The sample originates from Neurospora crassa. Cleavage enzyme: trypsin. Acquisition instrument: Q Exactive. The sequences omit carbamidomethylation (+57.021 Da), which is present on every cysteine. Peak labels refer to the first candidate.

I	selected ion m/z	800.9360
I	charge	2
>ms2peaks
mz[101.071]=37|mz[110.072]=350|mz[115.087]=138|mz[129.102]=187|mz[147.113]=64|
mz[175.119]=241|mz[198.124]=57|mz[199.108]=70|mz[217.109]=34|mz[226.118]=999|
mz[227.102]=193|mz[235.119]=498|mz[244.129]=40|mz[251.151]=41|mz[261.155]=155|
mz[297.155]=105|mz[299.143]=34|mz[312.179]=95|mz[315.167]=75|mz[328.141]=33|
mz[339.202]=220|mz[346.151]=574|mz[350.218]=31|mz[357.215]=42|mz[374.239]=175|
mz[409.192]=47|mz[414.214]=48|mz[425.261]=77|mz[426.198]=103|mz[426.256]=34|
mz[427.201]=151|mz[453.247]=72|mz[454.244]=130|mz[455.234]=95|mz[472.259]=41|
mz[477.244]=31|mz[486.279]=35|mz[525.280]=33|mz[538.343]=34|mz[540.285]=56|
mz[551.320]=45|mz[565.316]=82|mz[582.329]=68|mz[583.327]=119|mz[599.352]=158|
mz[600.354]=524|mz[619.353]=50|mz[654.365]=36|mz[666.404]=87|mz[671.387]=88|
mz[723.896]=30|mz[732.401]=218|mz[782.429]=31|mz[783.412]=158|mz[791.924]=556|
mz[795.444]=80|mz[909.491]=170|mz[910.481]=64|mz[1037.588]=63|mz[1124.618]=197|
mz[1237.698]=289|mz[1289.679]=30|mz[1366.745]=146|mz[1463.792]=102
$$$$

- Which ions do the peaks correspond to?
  {"b3-H2O+": 346.151, "precursor-H2O++": 791.924, "b2+": 235.119, "imm. H": 110.072, "y10+": 1237.698, "y1+": 175.119, "y12++": 732.401, "y9+": 1124.618, "int PE": 227.102, "y7+": 909.491, "y11+": 1366.745, "y12+": 1463.792, "y2+": 312.179, "y5+": 666.404, "y6+": 795.444, "y3+": 425.261, "int PE-CO": 199.108, "y8+": 1037.588, "y10++": 619.353, "int IH": 251.151, "imm. Q": 101.071, "b2-H2O+": 217.109, "y4+": 538.343, "b4+": 477.244, "y12-NH3++": 723.896, "b11+": 1289.679}

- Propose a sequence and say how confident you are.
  - HPELSKNEQLIHR, 99%

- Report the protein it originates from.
  Malate dehydrogenase (tca-15, Q7S1D6), residues 210 to 222.